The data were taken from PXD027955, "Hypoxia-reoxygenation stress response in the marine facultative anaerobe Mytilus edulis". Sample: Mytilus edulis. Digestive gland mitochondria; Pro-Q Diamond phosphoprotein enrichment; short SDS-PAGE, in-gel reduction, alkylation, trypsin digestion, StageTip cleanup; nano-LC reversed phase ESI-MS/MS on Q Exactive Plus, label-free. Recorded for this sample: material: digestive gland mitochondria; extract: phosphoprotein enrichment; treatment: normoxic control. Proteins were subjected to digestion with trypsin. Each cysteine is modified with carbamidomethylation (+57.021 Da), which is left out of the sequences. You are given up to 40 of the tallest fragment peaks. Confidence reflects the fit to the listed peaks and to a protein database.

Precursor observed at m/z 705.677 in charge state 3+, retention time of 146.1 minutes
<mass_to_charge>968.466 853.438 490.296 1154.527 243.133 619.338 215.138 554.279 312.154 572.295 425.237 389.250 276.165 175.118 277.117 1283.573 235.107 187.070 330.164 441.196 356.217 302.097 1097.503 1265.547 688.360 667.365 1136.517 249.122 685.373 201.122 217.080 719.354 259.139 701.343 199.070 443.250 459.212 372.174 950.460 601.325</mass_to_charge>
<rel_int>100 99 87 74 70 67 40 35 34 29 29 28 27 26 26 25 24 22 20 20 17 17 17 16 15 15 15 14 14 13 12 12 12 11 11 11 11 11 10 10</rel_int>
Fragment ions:
175.118 y1 +R
276.165 y2 +T
389.250 y3 +L
490.296 y4 +T
619.338 y5 +E
853.438 y7 +FS
968.466 y8 +D
1097.503 y9 +E
1154.527 y10 +G
1283.573 y11 +E
243.133 b2 +IE
356.217 b3 +I
572.295 b5 +ES
685.373 b6 +L
259.139 y2-17
601.325 y5-18
688.360 y6-18
950.460 y8-18
1136.517 y10-18
554.279 b5-18
667.365 b6-18
215.138 a2
187.070 EG internal
199.070 ES-18 internal
201.122 SL internal
217.080 ES internal
235.107 FS internal
249.122 FE-28 internal
277.117 FE internal
302.097 GED internal
312.154 IES-18 internal
330.164 IES internal
372.174 EIE internal
443.250 IESL internal
Best candidate: IEIESLFEGEDFSETLTR (high, 98%)
Formula: C93H143N21O35
Intensity explained: 91%
Backbone bonds with an ion: 14 of 17
Neutral mass: 2114.009 Da